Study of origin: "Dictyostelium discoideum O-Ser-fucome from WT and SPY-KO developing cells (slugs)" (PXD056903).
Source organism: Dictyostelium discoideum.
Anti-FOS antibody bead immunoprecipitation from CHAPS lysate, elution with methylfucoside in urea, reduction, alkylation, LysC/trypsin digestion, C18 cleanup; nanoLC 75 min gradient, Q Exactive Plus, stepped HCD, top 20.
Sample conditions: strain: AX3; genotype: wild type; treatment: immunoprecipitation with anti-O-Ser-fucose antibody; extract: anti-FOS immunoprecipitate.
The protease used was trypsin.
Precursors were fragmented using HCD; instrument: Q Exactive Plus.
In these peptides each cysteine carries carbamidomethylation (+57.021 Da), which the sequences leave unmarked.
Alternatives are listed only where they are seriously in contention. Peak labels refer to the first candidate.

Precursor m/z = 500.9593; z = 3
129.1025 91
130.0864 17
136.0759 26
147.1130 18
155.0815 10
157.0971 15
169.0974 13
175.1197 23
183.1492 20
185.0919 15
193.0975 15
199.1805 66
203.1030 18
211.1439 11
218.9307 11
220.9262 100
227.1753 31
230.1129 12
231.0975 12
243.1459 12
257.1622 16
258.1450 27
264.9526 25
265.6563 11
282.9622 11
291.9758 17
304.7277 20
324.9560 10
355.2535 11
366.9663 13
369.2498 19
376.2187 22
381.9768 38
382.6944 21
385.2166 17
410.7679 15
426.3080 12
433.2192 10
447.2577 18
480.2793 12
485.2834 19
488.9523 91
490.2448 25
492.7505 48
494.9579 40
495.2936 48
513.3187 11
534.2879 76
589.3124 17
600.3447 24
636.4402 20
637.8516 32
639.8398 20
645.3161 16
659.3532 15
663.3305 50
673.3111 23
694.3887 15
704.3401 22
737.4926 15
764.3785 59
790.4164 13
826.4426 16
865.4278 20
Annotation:
129.1025  y1-H2O
130.0864  y1-NH3
147.1130  y1
199.1805  a2
227.1753  b2
257.1622  y2-H2O
258.1450  y2-NH3
369.2498  b7++
376.2187  y3
382.6944  y7++
410.7679  b8-H2O++
426.3080  b4
433.2192  y8++
447.2577  y4
494.9579  precursor-H2O+++
495.2936  precursor-H2O+++ iso1
534.2879  y5
636.4402  b6
637.8516  y12++
645.3161  y6-H2O
663.3305  y6
694.3887  y13++
737.4926  b7
764.3785  y7
865.4278  y8
Possible sequences: {"ILKAPLTTESATQK": "very strong, 99%"}
Mods: none
Error: +0.1 ppm
Cleavages seen: 10 of 13
Residues the ladder does not order: K3-A4, P5-L6, T12-Q13